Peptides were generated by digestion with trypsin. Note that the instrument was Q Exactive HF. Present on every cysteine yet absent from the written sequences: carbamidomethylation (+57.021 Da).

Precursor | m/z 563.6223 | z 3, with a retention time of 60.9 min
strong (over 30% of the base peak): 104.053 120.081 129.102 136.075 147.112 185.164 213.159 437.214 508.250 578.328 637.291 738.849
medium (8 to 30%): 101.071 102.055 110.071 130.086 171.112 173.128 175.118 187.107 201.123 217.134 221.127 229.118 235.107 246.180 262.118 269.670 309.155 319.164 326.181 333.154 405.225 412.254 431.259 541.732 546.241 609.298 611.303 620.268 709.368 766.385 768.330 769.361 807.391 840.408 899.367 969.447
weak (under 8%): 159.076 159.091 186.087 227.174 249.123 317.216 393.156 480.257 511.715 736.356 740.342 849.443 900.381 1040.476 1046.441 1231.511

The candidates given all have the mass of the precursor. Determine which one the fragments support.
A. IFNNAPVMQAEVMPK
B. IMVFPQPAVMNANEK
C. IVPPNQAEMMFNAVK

Answer: C

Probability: 0.99
Ions assigned:
* 185.164 = a2
* 120.081 = immonium F
* 104.053 = immonium M
* 578.328 = y5
* 637.291 = int. PPNQAE
* 213.159 = b2
* 508.250 = int. PPNQA
* 437.214 = int. PPNQ
* 129.102 = y1-H2O
* 738.849 = y13++
* 147.112 = y1
* 709.368 = y6
* 102.055 = immonium E
* 840.408 = y7
* 246.180 = y2
* 130.086 = y1-NH3
* 309.155 = int. PPN
* 262.118 = int. FN
* 333.154 = int. FNA
* 431.259 = y4
* 969.447 = y8
* 171.112 = int. AV
* 101.071 = immonium Q
* 317.216 = y3
* 393.156 = int. MFN
* 849.443 = b8
* 186.087 = int. NA